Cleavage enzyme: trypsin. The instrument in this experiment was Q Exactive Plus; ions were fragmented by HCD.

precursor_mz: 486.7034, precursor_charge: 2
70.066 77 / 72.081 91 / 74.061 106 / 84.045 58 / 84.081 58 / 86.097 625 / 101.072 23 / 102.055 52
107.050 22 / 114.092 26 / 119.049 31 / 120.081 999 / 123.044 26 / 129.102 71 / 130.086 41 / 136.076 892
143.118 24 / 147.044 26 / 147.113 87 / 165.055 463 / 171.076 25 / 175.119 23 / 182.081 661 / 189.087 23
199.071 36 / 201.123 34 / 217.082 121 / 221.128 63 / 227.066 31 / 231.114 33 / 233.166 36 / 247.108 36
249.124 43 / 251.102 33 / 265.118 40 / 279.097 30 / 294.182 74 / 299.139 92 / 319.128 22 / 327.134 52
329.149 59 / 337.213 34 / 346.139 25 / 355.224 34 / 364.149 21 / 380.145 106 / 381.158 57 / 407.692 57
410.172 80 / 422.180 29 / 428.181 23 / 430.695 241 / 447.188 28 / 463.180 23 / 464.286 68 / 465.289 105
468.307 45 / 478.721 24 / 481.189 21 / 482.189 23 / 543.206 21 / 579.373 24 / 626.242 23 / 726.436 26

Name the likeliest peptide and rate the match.
* TDYYTFY: 95%

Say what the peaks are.
74.061 a1, 120.081 immonium F, 136.076 immonium Y, 182.081 y1, 189.087 a2, 199.071 b2-H2O, 217.082 b2, 221.128 TF-CO internal, 231.114 TF-H2O internal, 247.108 YT-H2O internal, 249.124 TF internal, 251.102 DY-CO internal, 265.118 YT internal, 279.097 DY internal, 299.139 YY-CO internal, 327.134 YY internal, 329.149 y2, 380.145 b3, 410.172 YYT-H2O internal, 428.181 YYT internal, 543.206 b4, 626.242 b5-H2O